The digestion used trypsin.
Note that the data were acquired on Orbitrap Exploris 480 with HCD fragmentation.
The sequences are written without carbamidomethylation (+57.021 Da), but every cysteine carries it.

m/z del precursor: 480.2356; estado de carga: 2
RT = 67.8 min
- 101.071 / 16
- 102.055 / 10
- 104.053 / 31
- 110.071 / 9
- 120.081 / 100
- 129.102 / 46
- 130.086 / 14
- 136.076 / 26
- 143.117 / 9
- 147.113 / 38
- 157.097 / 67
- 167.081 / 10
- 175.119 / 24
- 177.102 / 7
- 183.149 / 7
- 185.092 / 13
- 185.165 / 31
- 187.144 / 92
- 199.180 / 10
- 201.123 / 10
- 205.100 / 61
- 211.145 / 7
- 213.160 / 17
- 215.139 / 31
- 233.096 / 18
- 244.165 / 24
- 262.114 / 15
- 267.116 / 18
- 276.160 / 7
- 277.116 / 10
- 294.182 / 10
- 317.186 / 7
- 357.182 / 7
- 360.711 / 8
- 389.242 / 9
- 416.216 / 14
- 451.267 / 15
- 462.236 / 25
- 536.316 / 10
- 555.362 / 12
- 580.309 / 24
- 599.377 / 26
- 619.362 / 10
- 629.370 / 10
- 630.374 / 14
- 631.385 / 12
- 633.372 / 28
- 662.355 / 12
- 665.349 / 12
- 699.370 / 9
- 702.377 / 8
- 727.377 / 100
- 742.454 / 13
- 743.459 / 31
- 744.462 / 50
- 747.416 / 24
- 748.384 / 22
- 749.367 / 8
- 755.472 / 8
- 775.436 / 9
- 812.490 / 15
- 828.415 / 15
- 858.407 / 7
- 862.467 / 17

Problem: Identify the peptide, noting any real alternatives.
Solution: TMFEYLR
Confidence: 99%

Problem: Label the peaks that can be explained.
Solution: imm E at 102.055 | imm M at 104.053 | imm F at 120.081 | imm Y at 136.076 | y1 at 175.119 | a2 at 205.100 | b2 at 233.096 | y3 at 451.267 | y4 at 580.309 | y5 at 727.377
Another precursor seems to contribute: FGGVPLIEK [z=2] - y1 at 147.113 | y3 at 389.242 | y5 at 599.377 | y7 at 755.472 | y8 at 812.490